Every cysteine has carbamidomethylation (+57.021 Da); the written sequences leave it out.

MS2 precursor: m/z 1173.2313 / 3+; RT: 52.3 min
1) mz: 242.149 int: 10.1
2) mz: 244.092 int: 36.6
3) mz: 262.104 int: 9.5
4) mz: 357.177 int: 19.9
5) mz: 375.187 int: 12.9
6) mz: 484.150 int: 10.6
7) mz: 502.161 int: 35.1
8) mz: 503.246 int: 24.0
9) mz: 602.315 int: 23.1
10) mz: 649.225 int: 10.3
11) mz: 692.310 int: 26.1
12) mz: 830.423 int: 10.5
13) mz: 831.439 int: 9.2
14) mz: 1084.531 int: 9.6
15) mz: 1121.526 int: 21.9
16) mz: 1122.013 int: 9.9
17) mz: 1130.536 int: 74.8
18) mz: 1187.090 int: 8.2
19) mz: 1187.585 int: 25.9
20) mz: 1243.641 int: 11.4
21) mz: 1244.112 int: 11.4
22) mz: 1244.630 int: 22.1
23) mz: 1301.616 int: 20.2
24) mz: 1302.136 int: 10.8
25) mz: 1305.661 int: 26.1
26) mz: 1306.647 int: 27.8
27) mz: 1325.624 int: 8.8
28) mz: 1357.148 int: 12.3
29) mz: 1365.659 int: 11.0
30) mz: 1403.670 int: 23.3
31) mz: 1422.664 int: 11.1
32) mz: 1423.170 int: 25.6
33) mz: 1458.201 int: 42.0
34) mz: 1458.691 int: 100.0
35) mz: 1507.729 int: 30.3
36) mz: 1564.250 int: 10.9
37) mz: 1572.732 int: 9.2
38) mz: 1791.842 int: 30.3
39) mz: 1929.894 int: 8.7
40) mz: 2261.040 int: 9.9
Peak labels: [(692.310, "y6"), (1403.670, "y12"), (1791.842, "y15 +PYQ"), (1130.536, "y19^2+"), (1187.090, "y20^2+ +L"), (1422.664, "y24^2+"), (1458.201, "y25^2+ +A"), (1507.729, "y26^2+ +V"), (262.104, "b3 +SSS"), (375.187, "b4 +L"), (503.246, "b5 +Q"), (602.315, "b6 +V"), (1121.526, "y19-18^2+"), (1122.013, "y19-17^2+"), (244.092, "b3-18"), (357.177, "b4-18"), (242.149, "int. LQ"), (1187.585, "y20^2+ iso1"), (1423.170, "y24^2+ iso1"), (1458.691, "y25^2+ iso1")]
Peptide call: SSSLQVADQDLLPSFHPYQPLECIVEETEGK with an M+1 precursor, 80%; SSSLQVADQ(deam)DLLPSFHPYQPLECIVEETEGK, 5%

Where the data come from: Sample species: Homo sapiens. Recorded for this sample: run type: fraction series; strain: Hep3B; material: cells; health: hepatocellular carcinoma; method: Q Exactive, data-dependent LC-MS/MS; fraction: fraction 7. These are HCD spectra.